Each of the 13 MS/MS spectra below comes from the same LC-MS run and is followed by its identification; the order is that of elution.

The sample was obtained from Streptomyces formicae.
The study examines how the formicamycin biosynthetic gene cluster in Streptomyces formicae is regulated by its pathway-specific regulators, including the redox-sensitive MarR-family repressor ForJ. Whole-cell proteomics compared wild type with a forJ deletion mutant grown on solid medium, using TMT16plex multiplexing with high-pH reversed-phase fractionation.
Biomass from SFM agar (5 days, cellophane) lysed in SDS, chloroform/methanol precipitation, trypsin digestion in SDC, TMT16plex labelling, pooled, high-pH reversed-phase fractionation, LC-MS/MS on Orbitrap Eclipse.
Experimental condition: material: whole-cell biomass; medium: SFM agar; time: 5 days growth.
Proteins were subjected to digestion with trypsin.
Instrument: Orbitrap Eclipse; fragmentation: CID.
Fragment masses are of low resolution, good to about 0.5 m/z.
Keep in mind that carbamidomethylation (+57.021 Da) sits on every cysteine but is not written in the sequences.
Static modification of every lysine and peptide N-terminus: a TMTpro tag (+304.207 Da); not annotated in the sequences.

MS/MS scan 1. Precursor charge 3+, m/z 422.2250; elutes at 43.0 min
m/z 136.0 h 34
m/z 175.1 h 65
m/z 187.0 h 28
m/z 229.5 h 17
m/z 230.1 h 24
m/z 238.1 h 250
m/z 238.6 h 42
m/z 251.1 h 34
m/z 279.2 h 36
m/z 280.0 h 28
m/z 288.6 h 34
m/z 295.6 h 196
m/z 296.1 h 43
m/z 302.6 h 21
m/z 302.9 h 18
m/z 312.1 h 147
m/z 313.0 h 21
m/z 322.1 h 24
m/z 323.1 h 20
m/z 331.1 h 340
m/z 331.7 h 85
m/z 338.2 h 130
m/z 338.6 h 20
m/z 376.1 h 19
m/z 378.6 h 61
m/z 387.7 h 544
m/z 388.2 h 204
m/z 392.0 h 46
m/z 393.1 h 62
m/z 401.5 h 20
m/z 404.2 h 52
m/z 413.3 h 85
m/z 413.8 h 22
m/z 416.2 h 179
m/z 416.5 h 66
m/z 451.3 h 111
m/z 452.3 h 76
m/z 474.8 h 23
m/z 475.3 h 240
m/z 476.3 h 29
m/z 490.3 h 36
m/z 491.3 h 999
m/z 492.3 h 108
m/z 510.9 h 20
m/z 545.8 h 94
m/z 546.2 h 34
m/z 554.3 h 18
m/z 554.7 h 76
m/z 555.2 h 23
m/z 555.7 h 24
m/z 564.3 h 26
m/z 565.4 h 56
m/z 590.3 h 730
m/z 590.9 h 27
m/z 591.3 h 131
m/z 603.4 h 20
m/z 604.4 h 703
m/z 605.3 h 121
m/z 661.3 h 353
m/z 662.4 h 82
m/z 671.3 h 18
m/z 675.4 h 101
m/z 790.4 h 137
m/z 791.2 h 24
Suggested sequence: ADIADYHR, 99%
Intensity explained: 75%; Cleavages seen: 6 of 7; Order taken from the database: A1-D2
Fragment assignments:
- b2, 491.3
- y4, 590.3
- b3, 604.4
- y6++, 387.7
- y5, 661.3
- y5++, 331.1
- y3++, 238.1
- y3, 475.3
- y4++, 295.6
- precursor-H2O+++, 416.2
- y2, 312.1
- b5, 790.4
- b4++, 338.2
- b3 isotope, 605.3
- b2 isotope, 492.3
- b4, 675.4
- b7++, 545.8
- y5 isotope, 662.4
- y1, 175.1
- imm Y, 136.0
- y3 isotope, 476.3
- b5 isotope, 791.2

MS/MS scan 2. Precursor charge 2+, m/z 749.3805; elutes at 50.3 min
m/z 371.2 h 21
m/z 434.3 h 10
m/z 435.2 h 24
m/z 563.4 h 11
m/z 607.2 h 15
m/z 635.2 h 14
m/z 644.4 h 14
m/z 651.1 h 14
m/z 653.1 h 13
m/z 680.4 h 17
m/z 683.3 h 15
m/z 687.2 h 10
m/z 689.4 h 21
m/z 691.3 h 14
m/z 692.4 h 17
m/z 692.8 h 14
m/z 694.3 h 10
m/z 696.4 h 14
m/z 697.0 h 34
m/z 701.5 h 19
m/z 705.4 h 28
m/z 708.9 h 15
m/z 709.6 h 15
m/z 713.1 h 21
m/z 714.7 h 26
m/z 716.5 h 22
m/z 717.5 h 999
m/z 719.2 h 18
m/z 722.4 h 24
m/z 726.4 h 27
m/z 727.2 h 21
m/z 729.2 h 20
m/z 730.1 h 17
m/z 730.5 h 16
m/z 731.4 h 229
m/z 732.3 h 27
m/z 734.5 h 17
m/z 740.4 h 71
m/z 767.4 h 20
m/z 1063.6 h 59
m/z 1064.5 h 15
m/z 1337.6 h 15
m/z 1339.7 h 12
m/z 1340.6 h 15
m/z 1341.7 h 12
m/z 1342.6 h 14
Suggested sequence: EEQLGSDIM(+15.99)R, 90%
Intensity explained: 7%; Cleavages seen: 1 of 9; Protein match: Protein translocase subunit SecA (secA, A0A291Q9L4); Species: Streptomyces formicae; Order taken from the database: E1-D7, I8-R10
Fragment assignments:
- precursor-H2O++, 740.4
- b7, 1063.6
- y3, 435.2

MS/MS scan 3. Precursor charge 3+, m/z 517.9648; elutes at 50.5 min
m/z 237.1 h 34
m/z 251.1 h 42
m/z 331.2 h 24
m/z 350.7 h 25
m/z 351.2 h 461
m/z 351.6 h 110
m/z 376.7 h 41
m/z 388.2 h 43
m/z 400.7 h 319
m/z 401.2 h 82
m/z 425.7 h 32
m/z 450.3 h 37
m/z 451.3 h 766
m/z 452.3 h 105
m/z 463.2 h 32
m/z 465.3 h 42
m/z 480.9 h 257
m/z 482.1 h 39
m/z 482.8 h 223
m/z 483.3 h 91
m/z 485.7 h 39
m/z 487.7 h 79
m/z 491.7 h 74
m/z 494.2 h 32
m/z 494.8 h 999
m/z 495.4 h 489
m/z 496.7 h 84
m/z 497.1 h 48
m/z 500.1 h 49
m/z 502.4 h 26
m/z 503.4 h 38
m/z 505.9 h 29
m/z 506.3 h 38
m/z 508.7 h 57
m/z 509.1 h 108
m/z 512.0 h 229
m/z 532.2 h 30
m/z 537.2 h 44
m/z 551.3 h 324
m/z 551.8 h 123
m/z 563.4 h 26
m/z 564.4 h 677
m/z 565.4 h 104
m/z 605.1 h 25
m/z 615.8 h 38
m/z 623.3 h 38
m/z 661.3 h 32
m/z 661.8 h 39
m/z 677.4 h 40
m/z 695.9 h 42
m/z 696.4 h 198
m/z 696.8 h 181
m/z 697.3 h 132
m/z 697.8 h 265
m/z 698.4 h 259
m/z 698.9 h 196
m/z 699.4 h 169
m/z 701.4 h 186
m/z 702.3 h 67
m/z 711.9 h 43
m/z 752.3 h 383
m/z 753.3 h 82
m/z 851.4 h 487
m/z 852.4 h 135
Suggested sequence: TGCEVHLK, 99%
Intensity explained: 57%; Cleavages seen: 6 of 7; Protein match: Threonine synthase (KY5_5473, A0A291QFK9); Species: Streptomyces formicae; Order taken from the database: T1-G2
Fragment assignments:
- b6++, 494.8
- y1, 451.3
- y2, 564.4
- b5, 851.4
- y3++, 351.2
- b4, 752.3
- b7++, 551.3
- y4++, 400.7
- precursor-H2O+++, 512.0
- y3, 701.4
- b5 isotope, 852.4
- y1 isotope, 452.3
- y2 isotope, 565.4
- b4 isotope, 753.3
- y3 isotope, 702.3
- y5++, 465.3
- b4++, 376.7
- b3, 623.3
- b2, 463.2

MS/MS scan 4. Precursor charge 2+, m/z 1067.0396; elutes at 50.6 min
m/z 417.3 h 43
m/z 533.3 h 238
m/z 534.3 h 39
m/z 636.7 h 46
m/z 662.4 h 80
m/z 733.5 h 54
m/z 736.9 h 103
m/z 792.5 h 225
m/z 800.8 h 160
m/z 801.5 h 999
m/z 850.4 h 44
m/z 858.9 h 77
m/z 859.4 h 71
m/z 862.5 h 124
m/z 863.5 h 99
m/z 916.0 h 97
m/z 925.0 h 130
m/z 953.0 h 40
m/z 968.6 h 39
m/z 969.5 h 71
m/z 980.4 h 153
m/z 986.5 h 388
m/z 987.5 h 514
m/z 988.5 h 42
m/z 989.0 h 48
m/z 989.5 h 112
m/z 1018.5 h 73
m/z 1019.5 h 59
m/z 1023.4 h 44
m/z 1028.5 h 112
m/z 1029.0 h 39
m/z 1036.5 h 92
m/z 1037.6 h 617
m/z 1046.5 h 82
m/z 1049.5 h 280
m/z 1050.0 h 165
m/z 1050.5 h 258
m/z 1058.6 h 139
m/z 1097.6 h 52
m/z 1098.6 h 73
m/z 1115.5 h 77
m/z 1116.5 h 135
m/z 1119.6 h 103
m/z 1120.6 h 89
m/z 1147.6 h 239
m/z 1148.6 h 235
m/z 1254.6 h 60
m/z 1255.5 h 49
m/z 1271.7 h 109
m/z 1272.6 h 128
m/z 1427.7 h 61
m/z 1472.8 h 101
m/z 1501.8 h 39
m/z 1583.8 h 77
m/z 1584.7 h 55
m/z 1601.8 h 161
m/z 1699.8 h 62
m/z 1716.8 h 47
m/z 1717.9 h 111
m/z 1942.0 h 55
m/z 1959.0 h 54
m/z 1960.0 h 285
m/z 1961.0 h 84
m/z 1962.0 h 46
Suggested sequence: LDEAEREPGAQSEIER, 99%
Intensity explained: 30%; Cleavages seen: 8 of 15; Protein match: Uncharacterized protein (KY5_0425, A0A291Q1P0); Species: Streptomyces formicae; Order taken from the database: L1-D2, P8-E13, I14-E15
Fragment assignments:
- y9, 986.5
- b7, 1147.6
- b2, 533.3
- y14++, 800.8
- b5, 862.5
- y11, 1271.7
- a7, 1119.6
- a11, 1472.8
- b3, 662.4
- y10, 1115.5
- y14-NH3, 1583.8
- b6, 1018.5
- y10-NH3, 1098.6
- y9-NH3, 969.5
- b13-NH3, 1699.8
- y11-NH3, 1254.6
- b6 isotope, 1019.5
- b15-NH3, 1942.0
- y14-NH3 isotope, 1584.7
- b15, 1959.0
- b4, 733.5
- y10-H2O, 1097.6
- y11-NH3 isotope, 1255.5
- b13, 1716.8
- y3, 417.3
- b2 isotope, 534.3
- y9-H2O, 968.6

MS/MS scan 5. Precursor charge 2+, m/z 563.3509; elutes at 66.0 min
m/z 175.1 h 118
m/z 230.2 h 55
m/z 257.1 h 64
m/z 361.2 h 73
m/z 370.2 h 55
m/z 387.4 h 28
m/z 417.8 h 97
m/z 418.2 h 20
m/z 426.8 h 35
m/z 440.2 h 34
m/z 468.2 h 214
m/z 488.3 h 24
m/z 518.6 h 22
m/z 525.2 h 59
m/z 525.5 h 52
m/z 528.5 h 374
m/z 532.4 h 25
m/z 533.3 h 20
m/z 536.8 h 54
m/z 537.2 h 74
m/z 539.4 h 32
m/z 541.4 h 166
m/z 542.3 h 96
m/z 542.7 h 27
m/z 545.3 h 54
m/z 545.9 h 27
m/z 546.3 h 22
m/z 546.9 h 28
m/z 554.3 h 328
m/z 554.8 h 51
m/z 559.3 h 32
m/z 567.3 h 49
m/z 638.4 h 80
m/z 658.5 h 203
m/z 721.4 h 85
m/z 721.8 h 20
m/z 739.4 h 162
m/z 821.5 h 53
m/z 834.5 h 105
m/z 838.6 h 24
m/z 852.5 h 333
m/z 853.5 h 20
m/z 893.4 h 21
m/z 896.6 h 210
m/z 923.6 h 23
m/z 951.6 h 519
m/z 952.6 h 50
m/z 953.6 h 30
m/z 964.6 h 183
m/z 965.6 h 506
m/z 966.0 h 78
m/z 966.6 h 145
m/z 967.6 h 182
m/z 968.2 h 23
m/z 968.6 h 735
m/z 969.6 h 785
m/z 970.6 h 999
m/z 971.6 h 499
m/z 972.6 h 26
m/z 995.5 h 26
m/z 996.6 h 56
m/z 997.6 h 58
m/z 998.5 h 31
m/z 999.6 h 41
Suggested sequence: YVATLVR, 99%
Intensity explained: 31%; Cleavages seen: 6 of 6; Order taken from the database: none
Fragment assignments:
- b6, 951.6
- b5, 852.5
- precursor-H2O++, 554.3
- b1, 468.2
- y6, 658.5
- y5-H2O, 541.4
- b4, 739.4
- y1, 175.1
- b5-H2O, 834.5
- b4-H2O, 721.4
- b3, 638.4
- y2-NH3, 257.1
- y3-NH3, 370.2
- b6 isotope, 952.6
- b2, 567.3
- a1, 440.2
- a2, 539.4
- y5, 559.3
- y3, 387.4
- y4, 488.3
- a6, 923.6
- b5 isotope, 853.5

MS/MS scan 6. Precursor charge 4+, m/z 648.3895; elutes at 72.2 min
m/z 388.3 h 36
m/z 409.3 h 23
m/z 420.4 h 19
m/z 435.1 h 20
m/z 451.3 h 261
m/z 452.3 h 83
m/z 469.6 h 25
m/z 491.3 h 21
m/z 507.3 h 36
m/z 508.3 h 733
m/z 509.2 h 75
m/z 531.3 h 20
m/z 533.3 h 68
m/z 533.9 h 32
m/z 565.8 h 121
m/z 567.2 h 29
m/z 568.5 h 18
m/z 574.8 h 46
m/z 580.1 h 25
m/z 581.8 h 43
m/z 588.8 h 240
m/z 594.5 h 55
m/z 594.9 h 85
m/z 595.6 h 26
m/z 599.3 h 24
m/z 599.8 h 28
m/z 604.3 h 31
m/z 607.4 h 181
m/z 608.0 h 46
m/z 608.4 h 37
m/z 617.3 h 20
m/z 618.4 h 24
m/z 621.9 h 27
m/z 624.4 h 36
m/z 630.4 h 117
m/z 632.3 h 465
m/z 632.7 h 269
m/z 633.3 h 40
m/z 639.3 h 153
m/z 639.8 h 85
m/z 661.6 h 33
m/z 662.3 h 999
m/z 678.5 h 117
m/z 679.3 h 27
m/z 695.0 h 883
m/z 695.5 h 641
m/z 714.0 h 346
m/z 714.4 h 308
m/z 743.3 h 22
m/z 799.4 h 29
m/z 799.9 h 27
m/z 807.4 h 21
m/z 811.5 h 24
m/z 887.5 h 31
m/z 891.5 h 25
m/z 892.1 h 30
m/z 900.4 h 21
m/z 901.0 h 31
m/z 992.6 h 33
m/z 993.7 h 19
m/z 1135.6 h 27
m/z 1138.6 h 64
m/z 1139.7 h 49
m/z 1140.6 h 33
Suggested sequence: SNKPQASYLTTLAVGK, 99%
Intensity explained: 24%; Cleavages seen: 5 of 15; Protein match: Aminopeptidase N (KY5_7107c, A0A291QL00); Species: Streptomyces formicae; Order taken from the database: S1-Q5, A6-L12
Fragment assignments:
- y2, 508.3
- y11++, 714.4
- y1, 451.3
- y3, 607.4
- y4, 678.5
- y1 isotope, 452.3
- y2 isotope, 509.2
- b13++, 992.6
- y4 isotope, 679.3

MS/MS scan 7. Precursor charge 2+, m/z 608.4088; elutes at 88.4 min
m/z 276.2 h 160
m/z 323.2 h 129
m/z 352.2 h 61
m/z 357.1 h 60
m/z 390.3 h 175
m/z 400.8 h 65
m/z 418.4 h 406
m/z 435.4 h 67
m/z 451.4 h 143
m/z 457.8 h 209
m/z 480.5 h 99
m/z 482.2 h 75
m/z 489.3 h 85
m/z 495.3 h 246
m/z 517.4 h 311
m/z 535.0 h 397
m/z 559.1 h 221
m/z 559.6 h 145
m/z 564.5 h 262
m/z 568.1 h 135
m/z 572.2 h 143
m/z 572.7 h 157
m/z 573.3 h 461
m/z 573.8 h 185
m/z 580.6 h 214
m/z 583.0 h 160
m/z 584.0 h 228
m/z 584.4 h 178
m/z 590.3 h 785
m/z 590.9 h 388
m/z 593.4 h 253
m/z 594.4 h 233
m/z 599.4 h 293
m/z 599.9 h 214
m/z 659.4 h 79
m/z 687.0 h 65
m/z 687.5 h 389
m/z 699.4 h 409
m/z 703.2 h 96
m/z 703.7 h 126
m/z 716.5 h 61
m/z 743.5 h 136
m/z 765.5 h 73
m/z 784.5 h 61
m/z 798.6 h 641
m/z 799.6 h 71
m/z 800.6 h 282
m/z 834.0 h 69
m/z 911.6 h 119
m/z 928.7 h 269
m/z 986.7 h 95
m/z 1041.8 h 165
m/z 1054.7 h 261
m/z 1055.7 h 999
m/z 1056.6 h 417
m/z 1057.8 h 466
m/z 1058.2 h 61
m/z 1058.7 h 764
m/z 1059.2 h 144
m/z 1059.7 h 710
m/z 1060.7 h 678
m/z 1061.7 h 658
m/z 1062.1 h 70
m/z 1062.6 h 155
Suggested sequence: LVGIIQLR, 99%
Intensity explained: 23%; Cleavages seen: 6 of 7; Protein match: N-acetyltransferase domain-containing protein (KY5_1342c, A0A291Q3M1); Species: Streptomyces formicae; Order taken from the database: G3-I4
Fragment assignments:
- y7, 798.6
- y6, 699.4
- b1, 418.4
- b4, 687.5
- b2, 517.4
- precursor-H2O++, 599.4
- b5, 800.6
- b6, 928.7
- a1, 390.3
- b7, 1041.8
- b6-NH3, 911.6
- a2, 489.3
- a4, 659.4
- y7 isotope, 799.6

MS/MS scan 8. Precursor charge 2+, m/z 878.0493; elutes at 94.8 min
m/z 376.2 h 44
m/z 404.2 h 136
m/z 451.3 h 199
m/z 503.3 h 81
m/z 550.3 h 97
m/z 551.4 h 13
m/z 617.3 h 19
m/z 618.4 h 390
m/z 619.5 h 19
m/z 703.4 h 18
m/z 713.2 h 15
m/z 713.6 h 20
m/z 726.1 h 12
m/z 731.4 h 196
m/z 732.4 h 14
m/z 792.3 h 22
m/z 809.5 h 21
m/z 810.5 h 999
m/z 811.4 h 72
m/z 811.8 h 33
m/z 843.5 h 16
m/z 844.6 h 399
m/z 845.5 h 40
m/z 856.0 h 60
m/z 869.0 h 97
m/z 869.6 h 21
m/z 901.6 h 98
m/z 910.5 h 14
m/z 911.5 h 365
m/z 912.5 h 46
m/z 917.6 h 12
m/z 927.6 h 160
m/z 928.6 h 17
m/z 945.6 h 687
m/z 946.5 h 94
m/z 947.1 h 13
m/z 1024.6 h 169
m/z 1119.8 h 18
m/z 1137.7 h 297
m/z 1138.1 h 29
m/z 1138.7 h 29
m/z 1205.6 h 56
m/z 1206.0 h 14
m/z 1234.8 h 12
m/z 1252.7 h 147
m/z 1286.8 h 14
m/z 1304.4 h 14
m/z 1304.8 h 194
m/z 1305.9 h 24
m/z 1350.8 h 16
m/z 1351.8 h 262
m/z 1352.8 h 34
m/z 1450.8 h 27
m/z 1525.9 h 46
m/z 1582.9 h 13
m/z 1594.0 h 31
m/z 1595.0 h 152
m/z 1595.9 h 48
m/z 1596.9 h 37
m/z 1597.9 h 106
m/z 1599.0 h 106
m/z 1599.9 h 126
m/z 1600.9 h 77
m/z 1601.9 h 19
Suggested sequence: VVDLLTPYVK, 99%
Intensity explained: 80%; Cleavages seen: 8 of 9; Protein match: ATP synthase subunit beta (atpD, A0ABY3WJ22); Species: Streptomyces formicae; Order taken from the database: P7-Y8
Fragment assignments:
- y4, 810.5
- b6, 945.6
- b5, 844.6
- b3, 618.4
- y5, 911.5
- y7, 1137.7
- y9, 1351.8
- y1, 451.3
- b4, 731.4
- b9, 1304.8
- y6, 1024.6
- b6-H2O, 927.6
- y8, 1252.7
- b1, 404.2
- y2, 550.3
- precursor-H2O++, 869.0
- b6 isotope, 946.5
- b2, 503.3
- y4 isotope, 811.4
- b8, 1205.6
- y5 isotope, 912.5
- a1, 376.2
- b5 isotope, 845.5
- y9 isotope, 1352.8
- b9 isotope, 1305.9
- y4-H2O, 792.3
- b3 isotope, 619.5
- b4 isotope, 732.4
- y2 isotope, 551.4

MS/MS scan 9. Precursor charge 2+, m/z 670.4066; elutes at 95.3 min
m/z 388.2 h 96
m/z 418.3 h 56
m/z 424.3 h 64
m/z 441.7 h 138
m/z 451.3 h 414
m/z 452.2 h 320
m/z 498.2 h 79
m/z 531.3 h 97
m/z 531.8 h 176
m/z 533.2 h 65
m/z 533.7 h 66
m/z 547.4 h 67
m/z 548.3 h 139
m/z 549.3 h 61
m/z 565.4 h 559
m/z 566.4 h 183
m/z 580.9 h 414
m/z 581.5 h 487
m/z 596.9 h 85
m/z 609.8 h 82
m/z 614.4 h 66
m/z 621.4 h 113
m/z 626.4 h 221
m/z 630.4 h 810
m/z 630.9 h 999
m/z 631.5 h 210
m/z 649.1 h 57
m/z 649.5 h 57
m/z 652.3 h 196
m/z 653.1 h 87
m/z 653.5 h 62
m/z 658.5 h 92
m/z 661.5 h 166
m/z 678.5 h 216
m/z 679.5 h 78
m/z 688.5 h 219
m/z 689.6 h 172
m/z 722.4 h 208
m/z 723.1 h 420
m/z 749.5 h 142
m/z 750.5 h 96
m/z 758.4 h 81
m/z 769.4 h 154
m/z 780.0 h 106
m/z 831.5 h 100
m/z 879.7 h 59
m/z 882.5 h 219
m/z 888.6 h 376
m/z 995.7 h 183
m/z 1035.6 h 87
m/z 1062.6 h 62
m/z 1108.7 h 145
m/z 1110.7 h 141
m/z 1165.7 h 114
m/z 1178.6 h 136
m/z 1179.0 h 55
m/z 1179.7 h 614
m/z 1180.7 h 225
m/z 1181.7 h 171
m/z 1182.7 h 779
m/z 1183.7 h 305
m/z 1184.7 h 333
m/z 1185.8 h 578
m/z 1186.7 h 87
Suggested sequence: FGPYLLLGR, 90%
Intensity explained: 11%; Cleavages seen: 7 of 8; Protein match: Putative serine/threonine protein kinase (KY5_2798c, A0A291Q8H0); Species: Streptomyces formicae; Order taken from the database: P3-Y4
Fragment assignments:
- y8, 888.6
- b5, 882.5
- b6, 995.7
- precursor-H2O++, 661.5
- b4, 769.4
- b7, 1108.7
- b8, 1165.7
- y7, 831.5
- a1, 424.3

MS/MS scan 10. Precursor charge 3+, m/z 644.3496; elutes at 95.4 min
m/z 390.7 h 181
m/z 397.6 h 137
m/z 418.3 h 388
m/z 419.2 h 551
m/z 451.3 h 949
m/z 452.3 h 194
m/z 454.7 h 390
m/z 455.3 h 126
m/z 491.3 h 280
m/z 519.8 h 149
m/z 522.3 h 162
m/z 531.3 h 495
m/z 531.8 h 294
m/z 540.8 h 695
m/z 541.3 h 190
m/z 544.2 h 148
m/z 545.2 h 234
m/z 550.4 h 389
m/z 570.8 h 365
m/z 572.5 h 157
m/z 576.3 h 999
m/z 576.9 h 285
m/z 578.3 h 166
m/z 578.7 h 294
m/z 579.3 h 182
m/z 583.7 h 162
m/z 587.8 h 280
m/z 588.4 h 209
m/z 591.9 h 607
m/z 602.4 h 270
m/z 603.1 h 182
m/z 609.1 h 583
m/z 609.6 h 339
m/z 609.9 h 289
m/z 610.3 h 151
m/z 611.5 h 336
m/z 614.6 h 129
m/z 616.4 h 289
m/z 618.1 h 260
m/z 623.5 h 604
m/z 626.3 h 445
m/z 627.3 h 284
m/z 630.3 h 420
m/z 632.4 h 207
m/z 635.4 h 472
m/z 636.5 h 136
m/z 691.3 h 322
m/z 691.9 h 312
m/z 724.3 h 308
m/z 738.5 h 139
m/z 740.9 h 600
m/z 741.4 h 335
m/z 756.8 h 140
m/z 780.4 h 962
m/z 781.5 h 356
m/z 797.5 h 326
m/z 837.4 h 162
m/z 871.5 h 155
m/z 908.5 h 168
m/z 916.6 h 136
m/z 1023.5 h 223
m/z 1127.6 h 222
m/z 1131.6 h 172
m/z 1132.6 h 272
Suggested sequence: YAANLADGAPFTFLR, 90%
Intensity explained: 22%; Cleavages seen: 5 of 14; Protein match: Spermidine synthase (KY5_1026c, A0A291Q3J9); Species: Streptomyces formicae; Order taken from the database: Y1-N4, A6-D7, P10-R15
Fragment assignments:
- b9++, 576.3
- y6, 780.4
- b8++, 540.8
- y8++, 454.7
- y6 isotope, 781.5
- b4, 724.3
- y9 or b7, 1023.5
- y6++, 390.7
- y8 or b6, 908.5
- b5, 837.4

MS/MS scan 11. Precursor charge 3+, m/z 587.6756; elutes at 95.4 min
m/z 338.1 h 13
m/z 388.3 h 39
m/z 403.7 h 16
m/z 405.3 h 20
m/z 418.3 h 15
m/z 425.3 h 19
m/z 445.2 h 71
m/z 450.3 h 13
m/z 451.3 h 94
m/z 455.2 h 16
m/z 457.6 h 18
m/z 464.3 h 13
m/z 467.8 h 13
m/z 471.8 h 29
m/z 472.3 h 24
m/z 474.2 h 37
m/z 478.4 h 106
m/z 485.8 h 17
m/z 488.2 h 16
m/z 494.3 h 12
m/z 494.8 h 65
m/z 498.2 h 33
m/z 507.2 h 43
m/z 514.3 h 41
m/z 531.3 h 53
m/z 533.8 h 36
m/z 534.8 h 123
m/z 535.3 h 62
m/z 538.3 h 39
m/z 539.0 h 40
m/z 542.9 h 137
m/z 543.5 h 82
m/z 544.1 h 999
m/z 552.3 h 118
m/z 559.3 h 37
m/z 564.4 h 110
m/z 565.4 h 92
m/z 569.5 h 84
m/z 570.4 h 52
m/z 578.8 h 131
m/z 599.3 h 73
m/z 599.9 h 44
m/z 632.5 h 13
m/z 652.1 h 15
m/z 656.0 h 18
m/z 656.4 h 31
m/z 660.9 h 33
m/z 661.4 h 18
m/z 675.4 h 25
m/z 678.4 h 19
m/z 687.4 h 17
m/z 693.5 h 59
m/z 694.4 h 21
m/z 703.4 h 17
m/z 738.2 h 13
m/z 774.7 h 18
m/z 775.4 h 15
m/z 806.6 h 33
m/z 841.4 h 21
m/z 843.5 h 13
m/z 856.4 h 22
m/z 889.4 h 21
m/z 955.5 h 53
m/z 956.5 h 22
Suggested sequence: CIDYVIEKL, 90%
Intensity explained: 15%; Cleavages seen: 3 of 8; Protein match: Phosphoserine aminotransferase (serC, A0A291QAX7); Species: Streptomyces formicae; Order taken from the database: C1-Y4, I6-E7, K8-L9
Fragment assignments:
- b6++ or y6++, 534.8
- y2, 564.4
- b5++, 478.4
- b7++, 599.3
- b5, 955.5
- y4, 806.6
- b4, 856.4
- b5 isotope, 956.5

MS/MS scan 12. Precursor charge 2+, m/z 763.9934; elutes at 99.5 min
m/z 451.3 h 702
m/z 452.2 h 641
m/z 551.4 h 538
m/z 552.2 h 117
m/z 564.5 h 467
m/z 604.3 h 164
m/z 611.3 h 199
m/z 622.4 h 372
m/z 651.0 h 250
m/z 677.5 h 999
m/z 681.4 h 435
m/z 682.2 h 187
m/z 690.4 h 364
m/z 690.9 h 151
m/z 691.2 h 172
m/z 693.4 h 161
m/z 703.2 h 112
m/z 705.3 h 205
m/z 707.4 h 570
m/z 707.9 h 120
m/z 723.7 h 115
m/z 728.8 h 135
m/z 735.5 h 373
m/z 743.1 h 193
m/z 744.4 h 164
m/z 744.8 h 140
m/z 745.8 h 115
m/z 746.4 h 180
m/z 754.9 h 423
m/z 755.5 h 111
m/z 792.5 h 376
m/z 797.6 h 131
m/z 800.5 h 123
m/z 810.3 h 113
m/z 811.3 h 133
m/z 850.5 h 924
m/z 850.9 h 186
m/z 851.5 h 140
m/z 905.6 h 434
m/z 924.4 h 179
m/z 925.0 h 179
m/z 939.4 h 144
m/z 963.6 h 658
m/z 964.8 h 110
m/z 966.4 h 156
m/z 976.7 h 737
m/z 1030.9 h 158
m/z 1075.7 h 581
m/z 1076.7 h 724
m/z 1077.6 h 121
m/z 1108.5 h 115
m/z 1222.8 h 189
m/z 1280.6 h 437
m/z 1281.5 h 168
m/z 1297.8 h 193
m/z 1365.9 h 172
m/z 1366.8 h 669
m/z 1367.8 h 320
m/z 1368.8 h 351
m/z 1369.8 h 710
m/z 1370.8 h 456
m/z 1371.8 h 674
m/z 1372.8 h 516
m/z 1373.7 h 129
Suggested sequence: FVALDLLK, 99%
Intensity explained: 43%; Cleavages seen: 7 of 7; Order taken from the database: none
Fragment assignments:
- y3, 677.5
- b5, 850.5
- y6, 976.7
- b7, 1076.7
- y1, 451.3
- b6, 963.6
- y7, 1075.7
- b2, 551.4
- y2, 564.5
- y5, 905.6
- precursor-H2O++, 754.9
- y4, 792.5
- b4, 735.5
- b3, 622.4
- b3-H2O, 604.3
- b7 isotope, 1077.6
- b2 isotope, 552.2

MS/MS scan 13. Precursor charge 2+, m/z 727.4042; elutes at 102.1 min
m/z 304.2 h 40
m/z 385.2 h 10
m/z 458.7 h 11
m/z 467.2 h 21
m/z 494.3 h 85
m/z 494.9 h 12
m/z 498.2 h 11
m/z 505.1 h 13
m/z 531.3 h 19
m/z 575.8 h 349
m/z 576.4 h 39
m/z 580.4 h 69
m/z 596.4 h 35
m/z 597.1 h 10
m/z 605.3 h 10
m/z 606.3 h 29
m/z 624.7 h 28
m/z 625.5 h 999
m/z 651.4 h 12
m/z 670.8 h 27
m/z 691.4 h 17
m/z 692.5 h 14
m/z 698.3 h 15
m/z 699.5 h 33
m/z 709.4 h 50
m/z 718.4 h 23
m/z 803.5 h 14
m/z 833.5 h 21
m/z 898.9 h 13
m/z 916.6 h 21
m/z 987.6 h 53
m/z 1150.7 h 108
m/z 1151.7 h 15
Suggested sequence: GVGGEVLAYVW, 99%
Intensity explained: 17%; Cleavages seen: 4 of 10; Protein match: Small ribosomal subunit protein uS8 (rpsH, A0ABY3WJI4); Species: Streptomyces formicae; Order taken from the database: G1-V6, V10-W11
Fragment assignments:
- b9, 1150.7
- b8++, 494.3
- b8, 987.6
- y2, 304.2
- precursor-H2O++, 718.4
- b7, 916.6
- y3, 467.2
- b9 isotope, 1151.7
- b6, 803.5